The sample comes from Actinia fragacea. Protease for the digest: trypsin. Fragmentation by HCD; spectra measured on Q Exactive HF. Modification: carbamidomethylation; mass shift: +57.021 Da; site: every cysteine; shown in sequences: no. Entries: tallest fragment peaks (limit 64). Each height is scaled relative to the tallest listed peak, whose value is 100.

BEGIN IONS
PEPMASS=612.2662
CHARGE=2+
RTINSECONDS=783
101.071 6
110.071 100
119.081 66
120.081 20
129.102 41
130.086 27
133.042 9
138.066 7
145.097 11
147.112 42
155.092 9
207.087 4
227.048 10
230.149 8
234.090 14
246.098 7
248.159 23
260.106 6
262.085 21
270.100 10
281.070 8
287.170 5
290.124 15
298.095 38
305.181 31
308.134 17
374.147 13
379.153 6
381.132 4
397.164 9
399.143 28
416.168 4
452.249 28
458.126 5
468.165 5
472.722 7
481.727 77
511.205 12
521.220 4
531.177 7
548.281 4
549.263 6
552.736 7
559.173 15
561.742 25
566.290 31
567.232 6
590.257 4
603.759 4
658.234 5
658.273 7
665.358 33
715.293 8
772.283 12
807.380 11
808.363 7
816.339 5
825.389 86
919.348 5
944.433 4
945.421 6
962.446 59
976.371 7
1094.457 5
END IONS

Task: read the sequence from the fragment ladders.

The 2+ precursor ion, m/z 612.2662, has neutral mass 1222.518 Da.

Beginning at water plus a proton (19.018), read the y ions from the C-terminus:
y1 147.112: +128.094 = K
y2 248.159: +101.047 = T
y3 305.181: +57.022 = G
y4 452.249: +147.068 = F
y5 566.290: +114.041 = N
y6 665.358: +99.068 = V
y7 825.389: +160.031 = C(+57.02)
y8 962.446: +137.057 = H
From the last y ion to the whole peptide (MH+): 261.08 = a mass that would fit C(+57.02) + T, or M(+15.99) + N

b ladder, starting at 1.007 for a proton, read from the N-terminus:
b2 262.085: +261.078 = a mass that would fit C(+57.02) + T, or M(+15.99) + N
b3 399.143: +137.058 = H
b4 559.173: +160.030 = C(+57.02)
b5 658.234: +99.061 = V
b6 772.283: +114.049 = N
b7 919.348: +147.065 = F
b8 976.371: +57.023 = G
Last b -> MH+ - H2O (whole peptide): 229.14 = a mass that would fit K + T

What the steps support is [261.078]HCVNFGTK; they leave the rest open.

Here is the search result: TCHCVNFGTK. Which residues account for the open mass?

Gap 261.078 -> TC(cam) (261.078)
Total: 1222.522 Da calculated, 1222.518 Da from the precursor.

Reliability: secure, 99%
Peak labels:
110.071 → imm. H
120.081 → imm. F
129.102 → y1-H2O
130.086 → y1-NH3
133.042 → imm. C(cam)
147.112 → y1
230.149 → y2-H2O
234.090 → a2
248.159 → y2
260.106 → CV internal
262.085 → b2
270.100 → CH-CO internal
287.170 → y3-H2O
298.095 → CH internal
305.181 → y3
374.147 → CVN internal
381.132 → b3-H2O
397.164 → HCV internal
399.143 → b3
452.249 → y4
458.126 → CHC internal
472.722 → y8-H2O 2+
481.727 → y8 2+
511.205 → HCVN internal
531.177 → a4
548.281 → y5-H2O
549.263 → y5-NH3
552.736 → y9-H2O 2+
559.173 → b4
561.742 → y9 2+
566.290 → y5
658.234 → b5
665.358 → y6
772.283 → b6
807.380 → y7-H2O
808.363 → y7-NH3
825.389 → y7
919.348 → b7
944.433 → y8-H2O
945.421 → y8-NH3
962.446 → y8
976.371 → b8